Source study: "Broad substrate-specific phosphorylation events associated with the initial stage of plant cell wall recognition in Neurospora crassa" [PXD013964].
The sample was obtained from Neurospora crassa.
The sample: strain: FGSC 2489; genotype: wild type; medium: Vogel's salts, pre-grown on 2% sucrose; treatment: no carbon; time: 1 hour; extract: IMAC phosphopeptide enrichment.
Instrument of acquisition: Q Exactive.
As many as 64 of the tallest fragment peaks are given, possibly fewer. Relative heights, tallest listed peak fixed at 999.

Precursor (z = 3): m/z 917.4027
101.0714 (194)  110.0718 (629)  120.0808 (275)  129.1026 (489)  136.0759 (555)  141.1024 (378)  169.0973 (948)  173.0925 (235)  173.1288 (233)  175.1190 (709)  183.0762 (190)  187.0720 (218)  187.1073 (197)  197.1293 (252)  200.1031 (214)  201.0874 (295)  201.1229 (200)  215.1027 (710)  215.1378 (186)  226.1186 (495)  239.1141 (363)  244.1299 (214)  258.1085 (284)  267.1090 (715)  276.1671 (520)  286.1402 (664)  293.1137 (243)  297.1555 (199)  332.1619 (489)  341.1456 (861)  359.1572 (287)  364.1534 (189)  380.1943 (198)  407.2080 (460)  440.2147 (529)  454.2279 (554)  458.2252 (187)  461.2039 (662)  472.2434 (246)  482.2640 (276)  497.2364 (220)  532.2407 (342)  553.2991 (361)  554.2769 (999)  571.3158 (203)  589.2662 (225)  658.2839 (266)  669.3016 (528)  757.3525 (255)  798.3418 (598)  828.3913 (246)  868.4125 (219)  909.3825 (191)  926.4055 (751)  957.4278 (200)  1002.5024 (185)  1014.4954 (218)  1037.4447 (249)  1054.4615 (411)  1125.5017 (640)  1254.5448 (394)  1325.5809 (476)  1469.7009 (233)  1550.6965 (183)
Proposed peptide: VDAATLPAYEAGS[+79.9663]VAEAQQEDFMTR
Estimated probability: 98%
Modifications: phosphorylation on S13; Chemical formula: C114H177N30O45PS; Precursor mass error: -2.9 ppm; Matched intensity: 71%
Annotation: 101.0714 (Imm-Q), 120.0808 (Imm-F), 136.0759 (Imm-Y), 141.1024 (PA-CO internal), 169.0973 (PA internal), 173.0925 (AT internal), 175.1190 (y1), 183.0762 (EA-H2O internal), 187.0720 (DA internal), 187.1073 (a2), 197.1293 (TL-H2O internal), 200.1031 (AQ internal), 201.0874 (EA internal), 215.1027 (b2), 215.1378 (TL internal), 226.1186 (AAT-H2O internal), 244.1299 (AAT internal), 258.1085 (QE internal), 276.1671 (y2), 286.1402 (b3), 293.1137 (YE internal), 332.1619 (PAY internal), 359.1572 (DAAT internal), 364.1534 (AYE internal), 407.2080 (y3), 440.2147 (b5-H2O), 458.2252 (b5), 461.2039 (PAYE internal), 532.2407 (PAYEA internal), 553.2991 (b6-H2O), 554.2769 (y4), 589.2662 (PAYEAG internal), 669.3016 (y5), 798.3418 (y6), 909.3825 (y7-NH3), 926.4055 (y7), 957.4278 (y17-H3PO4 2+), 1037.4447 (y8-NH3), 1054.4615 (y8), 1125.5017 (y9), 1254.5448 (y10), 1325.5809 (y11), 1550.6965 (y14-H3PO4)